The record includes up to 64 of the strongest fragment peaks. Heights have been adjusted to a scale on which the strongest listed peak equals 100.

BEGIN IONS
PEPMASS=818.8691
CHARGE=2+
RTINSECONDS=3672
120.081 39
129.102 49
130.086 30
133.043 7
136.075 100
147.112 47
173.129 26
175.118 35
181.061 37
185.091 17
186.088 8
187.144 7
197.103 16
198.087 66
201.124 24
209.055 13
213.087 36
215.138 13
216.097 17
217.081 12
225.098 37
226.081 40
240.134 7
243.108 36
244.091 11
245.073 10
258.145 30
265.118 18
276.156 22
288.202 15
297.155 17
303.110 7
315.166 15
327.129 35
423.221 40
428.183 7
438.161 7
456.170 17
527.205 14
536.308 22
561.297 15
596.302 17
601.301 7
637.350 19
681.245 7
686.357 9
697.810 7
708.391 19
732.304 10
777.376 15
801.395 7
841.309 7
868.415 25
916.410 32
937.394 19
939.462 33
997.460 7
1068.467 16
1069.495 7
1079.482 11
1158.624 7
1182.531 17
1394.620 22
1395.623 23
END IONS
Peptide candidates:
1. QNPDNEAC[Carbamidomethyl]ATLFEK (prob. 0.99)
Elemental formula: C68H105N19O26S
Intensity explained: 48%
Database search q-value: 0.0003
Peak annotations: 147.11 y(1) | 276.16 y(2) | 423.22 y(3) | 536.31 y(4) | 637.35 y(5) | 708.39 y(6) | 868.42 y(7) | 939.46 y(8) | 1182.53 y(10) | 1394.62 y(12) | 697.81 y(12) 2+ | 243.11 b(2) | 129.10 y(1)-H2O | 130.09 y(1)-NH3 | 258.15 y(2)-H2O | 225.10 b(2)-H2O | 226.08 b(2)-NH3 | 438.16 b(4)-NH3 | 681.25 b(6)-NH3 | 303.11 internal AC[Carbamidomethyl]A | 327.13 internal NPD | 456.17 internal PDNE | 527.21 internal PDNEA | 120.08 immonium F | 133.04 immonium C(cam) | 1395.62 y(12) M+1

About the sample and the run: Conditions of this sample: organism: human gut metagenome; material: feces. The enzyme used for digestion was trypsin. The peptides were measured on Q Exactive HF.